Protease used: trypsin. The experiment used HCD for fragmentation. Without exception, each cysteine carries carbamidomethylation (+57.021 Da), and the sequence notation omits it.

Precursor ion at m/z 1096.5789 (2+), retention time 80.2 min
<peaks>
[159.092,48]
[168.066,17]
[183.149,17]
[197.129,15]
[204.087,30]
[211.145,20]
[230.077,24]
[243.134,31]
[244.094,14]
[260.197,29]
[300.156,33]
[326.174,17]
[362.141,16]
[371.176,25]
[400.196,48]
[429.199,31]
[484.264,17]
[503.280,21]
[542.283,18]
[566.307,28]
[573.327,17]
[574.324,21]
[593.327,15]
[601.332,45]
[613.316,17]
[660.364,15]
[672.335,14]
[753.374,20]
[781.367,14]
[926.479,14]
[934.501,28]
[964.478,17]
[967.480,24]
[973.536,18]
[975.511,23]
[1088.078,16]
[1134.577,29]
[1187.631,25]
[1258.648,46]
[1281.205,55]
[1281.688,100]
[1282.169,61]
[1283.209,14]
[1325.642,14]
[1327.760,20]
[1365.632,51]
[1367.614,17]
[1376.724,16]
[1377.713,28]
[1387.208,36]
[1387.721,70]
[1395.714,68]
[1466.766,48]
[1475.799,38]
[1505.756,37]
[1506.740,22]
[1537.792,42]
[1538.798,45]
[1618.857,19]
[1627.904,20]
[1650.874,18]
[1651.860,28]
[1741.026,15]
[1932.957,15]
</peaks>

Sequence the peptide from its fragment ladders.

Charge 2+ and m/z 1096.5789 put the neutral mass of the precursor at 2191.143 Da.

y-ion ladder, read starting at the C-terminus, from H2O plus a proton (19.018):
y2 260.197: +241.179 = maybe K + L/I; order not shown
y4 503.280: +243.083 = maybe D + Q, or E + N, or G + W; order not shown
y5 574.324: +71.044 = A
y 1187.631: +613.307 = a gap, not read here
y 1258.648: +71.017 = A
y 1395.714: +137.066 = H
y 1466.766: +71.052 = A
y 1537.792: +71.026 = A
y 1650.874: +113.082 = L/I
MH+ minus the last y ion: 541.28 = a gap, not read here

b ladder, read from the N-terminal end, beginning with a proton (1.007):
b2 243.134: +242.127 = maybe E + L/I, or K + N; order not shown
b3 300.156: +57.022 = G
b4 429.199: +129.043 = E
b5 542.283: +113.084 = L/I
b 934.501: +392.218 = a gap, not read here
b 1134.577: +200.076 = maybe A + E; order not shown
b 1376.724: +242.147 = maybe K + N; order not shown
b 1505.756: +129.032 = E
b 1618.857: +113.101 = L/I

Across the two ladders, b 1134.577 to the complement of y 1187.631: 129.05 = E

From these steps alone: <242.127>GELLAAHAE<242.147>ELA<243.083><241.179>. Read L as L or I.

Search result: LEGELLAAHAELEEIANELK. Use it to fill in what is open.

242.127 Da is LE, whose residues add up to 242.127.
242.147 Da is LE, whose residues add up to 242.127.
243.083 Da is NE, whose residues add up to 243.086.
241.179 Da is LK, whose residues add up to 241.179.
Whole peptide: calculated 2191.137 Da, measured 2191.143.

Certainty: confident
Identified fragments:
- 1395.714: y12
- 1466.766: y13
- 1258.648: y11
- 1538.798: y14 13C
- 1537.792: y14
- 1505.756: b14
- 300.156: b3
- 429.199: b4
- 243.134: b2
- 1134.577: b11
- 260.197: y2
- 934.501: b9
- 1377.713: y12-H2O
- 1187.631: y10
- 975.511: y18 2+
- 574.324: y5
- 503.280: y4
- 753.374: b14 2+
- 1618.857: b15
- 542.283: b5
- 1650.874: y15
- 1088.078: prec-NH3 2+
- 1376.724: b13
- 1932.957: b18